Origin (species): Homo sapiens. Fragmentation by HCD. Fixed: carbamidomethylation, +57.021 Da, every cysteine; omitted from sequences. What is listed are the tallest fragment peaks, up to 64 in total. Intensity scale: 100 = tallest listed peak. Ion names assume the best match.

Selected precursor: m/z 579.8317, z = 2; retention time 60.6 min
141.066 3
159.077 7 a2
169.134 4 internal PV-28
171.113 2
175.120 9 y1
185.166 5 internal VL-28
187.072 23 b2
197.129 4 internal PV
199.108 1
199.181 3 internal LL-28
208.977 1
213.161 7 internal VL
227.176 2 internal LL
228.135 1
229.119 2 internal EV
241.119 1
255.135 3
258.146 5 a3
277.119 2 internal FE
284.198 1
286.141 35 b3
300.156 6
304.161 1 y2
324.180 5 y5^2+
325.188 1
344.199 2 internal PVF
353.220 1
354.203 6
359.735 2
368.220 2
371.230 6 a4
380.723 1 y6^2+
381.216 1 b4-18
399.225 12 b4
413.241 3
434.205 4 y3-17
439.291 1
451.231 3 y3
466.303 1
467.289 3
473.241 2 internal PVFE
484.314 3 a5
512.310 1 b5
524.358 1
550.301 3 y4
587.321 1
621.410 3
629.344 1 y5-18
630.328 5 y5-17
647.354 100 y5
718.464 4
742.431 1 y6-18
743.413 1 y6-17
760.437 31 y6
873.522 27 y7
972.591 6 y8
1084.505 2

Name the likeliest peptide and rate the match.
GEVLLPVFER (confidence 0.99)

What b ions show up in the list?
b2, b3, b4 and b5.

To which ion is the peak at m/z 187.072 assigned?
What appears at m/z 187.072 is b2, namely the first 2 residues (GE), charge 1+.